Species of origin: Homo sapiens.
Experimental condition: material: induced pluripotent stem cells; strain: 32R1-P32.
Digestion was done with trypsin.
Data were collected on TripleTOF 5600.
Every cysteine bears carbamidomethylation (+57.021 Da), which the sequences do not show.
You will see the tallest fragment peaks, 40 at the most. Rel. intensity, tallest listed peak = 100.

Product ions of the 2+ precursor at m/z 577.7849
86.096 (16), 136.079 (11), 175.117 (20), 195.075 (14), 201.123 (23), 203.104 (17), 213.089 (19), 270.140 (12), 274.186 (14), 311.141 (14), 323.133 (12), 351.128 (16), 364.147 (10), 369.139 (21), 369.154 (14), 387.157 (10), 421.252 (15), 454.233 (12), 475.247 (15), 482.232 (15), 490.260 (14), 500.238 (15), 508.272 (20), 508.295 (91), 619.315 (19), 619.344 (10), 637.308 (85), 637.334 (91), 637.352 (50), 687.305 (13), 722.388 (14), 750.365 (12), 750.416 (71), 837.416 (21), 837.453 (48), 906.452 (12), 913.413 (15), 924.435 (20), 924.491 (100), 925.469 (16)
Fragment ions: 924.49 (y8), 637.33 (y5), 508.30 (y4), 750.42 (y6), 837.45 (y7), 201.12 (internal-SL), 175.12 (y1), 213.09 (b2-18), 619.32 (y5-18), 203.10 (a2), 86.10 (L/I immonium), 500.24 (b5-18), 421.25 (y3), 274.19 (y2), 454.23 (y8-17^2), 906.45 (y8-18), 387.16 (b4-18)
Putative IDs:
1. ETSSLESFVR, very strong, 99%
Modified residues: none | Theoretical neutral mass: 1153.5615 Da | Precursor error: -5.4 ppm | Explained intensity: 57% | Bonds covered: 8 of 9 | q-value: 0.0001 | From protein: E3 ubiquitin-protein ligase HECTD1 (HECTD1, Q9ULT8) | Residues: 1541-1550 | Species: Homo sapiens | Order not shown by the fragments: E1-T2